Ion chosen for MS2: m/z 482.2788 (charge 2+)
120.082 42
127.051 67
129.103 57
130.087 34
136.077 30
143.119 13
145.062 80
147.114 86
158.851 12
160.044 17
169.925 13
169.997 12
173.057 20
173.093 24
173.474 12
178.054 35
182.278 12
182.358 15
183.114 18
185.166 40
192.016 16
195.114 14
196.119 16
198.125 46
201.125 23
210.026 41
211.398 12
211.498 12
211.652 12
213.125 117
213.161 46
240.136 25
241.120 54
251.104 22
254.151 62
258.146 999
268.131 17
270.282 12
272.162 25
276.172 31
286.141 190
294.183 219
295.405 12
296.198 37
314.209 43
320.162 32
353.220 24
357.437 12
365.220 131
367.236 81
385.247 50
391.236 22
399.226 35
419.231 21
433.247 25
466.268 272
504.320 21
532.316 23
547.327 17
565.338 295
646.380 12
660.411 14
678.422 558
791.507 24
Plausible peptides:
#1 (cam)-DLLVTAFK (medium, 80%)
#2 D(cam)LLVTAFK (very low, 10%)
From protein: LL-diaminopimelate aminotransferase (dapC, Q1Q3U7)
Organism: Kuenenia stuttgartiensis
Precursor neutral mass: 962.543 Da
Annotation (best match):
120.08: imm F
129.10: y1-H2O+
130.09: y1-NH3+
145.06: a1+
147.11: y1+
173.06: b1+
173.09: internal TA
183.11: internal VT-H2O
185.17: internal LV-CO
201.13: internal VT
213.16: internal LV
254.15: internal VTA-H2O
258.15: a2+
268.13: b2-H2O+
272.16: internal VTA
276.17: y2-H2O+
286.14: b2+
294.18: y2+
296.20: internal LVT-H2O
314.21: internal LVT
320.16: internal TAF
365.22: y3+
385.25: internal LVTA
399.23: b3+
419.23: internal VTAF
466.27: y4+
547.33: y5-H2O+
565.34: y5+
660.41: y6-H2O+
678.42: y6+
791.51: y7+

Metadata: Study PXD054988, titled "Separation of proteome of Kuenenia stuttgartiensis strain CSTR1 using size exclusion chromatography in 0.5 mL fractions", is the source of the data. Sample species: Candidatus Kuenenia stuttgartensis. The sample: run type: fraction series; strain: CSTR1; material: cell extract; extract: size exclusion fraction F18 (0.5 mL); fraction: F18. The protease used was trypsin. Recorded with HCD fragmentation (instrument: Orbitrap Fusion).